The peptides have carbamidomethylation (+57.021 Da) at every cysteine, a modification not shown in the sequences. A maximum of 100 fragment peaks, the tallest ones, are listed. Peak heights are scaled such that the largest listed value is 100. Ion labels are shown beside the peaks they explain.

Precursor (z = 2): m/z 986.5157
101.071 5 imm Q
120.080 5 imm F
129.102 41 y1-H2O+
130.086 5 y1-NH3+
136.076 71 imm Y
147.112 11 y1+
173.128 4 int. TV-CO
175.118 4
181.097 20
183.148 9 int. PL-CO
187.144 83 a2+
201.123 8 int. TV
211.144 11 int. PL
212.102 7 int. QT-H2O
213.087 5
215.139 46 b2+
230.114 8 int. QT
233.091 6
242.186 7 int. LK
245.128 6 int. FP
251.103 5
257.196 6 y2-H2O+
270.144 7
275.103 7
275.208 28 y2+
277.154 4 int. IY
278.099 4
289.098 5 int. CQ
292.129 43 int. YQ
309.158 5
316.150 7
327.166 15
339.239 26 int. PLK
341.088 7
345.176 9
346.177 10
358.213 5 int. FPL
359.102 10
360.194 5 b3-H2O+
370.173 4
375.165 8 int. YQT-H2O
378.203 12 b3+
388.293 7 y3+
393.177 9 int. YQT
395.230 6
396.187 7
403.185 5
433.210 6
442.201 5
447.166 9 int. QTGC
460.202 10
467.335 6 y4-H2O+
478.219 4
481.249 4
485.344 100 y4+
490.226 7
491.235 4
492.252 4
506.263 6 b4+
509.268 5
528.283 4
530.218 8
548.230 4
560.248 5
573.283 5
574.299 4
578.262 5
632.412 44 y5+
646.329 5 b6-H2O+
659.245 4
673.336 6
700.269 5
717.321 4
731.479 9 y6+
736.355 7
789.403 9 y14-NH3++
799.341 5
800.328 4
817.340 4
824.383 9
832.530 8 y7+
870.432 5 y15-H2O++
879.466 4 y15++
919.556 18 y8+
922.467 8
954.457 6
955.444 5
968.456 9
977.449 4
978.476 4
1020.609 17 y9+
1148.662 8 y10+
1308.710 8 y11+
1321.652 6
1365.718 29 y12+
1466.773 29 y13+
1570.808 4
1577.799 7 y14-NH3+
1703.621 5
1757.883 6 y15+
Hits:
  TIYQTGCQTSTVFPLKK (99%)
Molecular formula: C88H142N22O27S
Calculated mass: 1971.0135 Da
Precursor error: +1.7 ppm
Share of listed intensity explained: 71%
Order not fixed by the main ion series: T1-I2

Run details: The sample: run type: standard. Fragmentation by HCD. Source: synthetic peptides.